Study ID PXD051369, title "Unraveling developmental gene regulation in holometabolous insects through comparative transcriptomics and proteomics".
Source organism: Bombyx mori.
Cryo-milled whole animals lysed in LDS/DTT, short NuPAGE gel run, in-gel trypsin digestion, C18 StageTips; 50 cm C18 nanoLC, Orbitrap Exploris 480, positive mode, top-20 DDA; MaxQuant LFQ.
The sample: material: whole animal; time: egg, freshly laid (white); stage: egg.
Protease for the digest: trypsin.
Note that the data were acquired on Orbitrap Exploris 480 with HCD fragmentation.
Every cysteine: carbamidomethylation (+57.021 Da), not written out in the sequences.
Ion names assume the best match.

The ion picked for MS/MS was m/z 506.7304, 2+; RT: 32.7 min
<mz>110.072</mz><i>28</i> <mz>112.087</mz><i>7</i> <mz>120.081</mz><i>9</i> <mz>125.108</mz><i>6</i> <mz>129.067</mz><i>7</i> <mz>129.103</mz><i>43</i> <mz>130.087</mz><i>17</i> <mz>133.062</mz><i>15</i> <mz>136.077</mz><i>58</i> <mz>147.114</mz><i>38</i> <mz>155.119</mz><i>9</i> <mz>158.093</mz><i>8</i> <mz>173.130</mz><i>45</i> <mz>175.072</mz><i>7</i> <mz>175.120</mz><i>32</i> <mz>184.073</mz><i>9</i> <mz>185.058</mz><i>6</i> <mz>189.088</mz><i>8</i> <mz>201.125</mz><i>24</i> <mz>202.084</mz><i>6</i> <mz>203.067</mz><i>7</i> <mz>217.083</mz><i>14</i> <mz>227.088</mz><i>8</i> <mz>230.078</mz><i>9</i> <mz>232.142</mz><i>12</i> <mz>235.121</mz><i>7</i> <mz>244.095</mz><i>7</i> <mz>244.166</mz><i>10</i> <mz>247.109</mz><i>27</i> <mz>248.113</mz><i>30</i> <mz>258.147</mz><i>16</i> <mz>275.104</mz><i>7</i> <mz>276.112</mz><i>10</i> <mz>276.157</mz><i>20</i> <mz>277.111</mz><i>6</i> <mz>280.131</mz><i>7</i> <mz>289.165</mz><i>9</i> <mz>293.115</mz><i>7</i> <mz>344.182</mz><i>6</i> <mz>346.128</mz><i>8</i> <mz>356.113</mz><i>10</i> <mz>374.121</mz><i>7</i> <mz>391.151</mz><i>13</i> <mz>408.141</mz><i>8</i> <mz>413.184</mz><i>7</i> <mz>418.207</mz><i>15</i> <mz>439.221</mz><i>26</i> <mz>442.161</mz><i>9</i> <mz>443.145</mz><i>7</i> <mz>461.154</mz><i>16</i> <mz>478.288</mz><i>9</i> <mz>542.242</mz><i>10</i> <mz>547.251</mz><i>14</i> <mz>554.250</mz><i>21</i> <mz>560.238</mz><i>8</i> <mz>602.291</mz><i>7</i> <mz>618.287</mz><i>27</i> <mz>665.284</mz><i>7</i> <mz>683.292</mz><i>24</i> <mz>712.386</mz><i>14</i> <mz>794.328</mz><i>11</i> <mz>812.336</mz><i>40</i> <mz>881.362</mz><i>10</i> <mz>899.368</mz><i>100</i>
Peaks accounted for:
mz,ion
147.11,y(1)
276.16,y(2)
439.22,y(3)
554.25,y(4)
683.29,y(5)
812.34,y(6)
899.37,y(7)
201.13,b(2)
129.10,y(1)-18
130.09,y(1)-17
258.15,y(2)-18
665.28,y(5)-18
794.33,y(6)-18
881.36,y(7)-18
173.13,a(2)
189.09,internal SE-28
217.08,internal SE
275.10,internal YE-18
293.12,internal YE
346.13,internal SEE
356.11,internal EED-18
374.12,internal EED
408.14,internal EDY
461.15,internal SEED
136.08,Imm-Y
Top hit: LSEEDYEK
How sure: 0.99
Competing matches: none
Mods: none
Calculated monoisotopic mass: 1011.4397 Da
Precursor mass error: +6.5 ppm
Matched intensity: 57%
Backbone bonds with an ion: 7 of 7
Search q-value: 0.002
Species: Bombyx mori
Neutral mass: 1011.446 Da
Order not fixed by the main ion series: none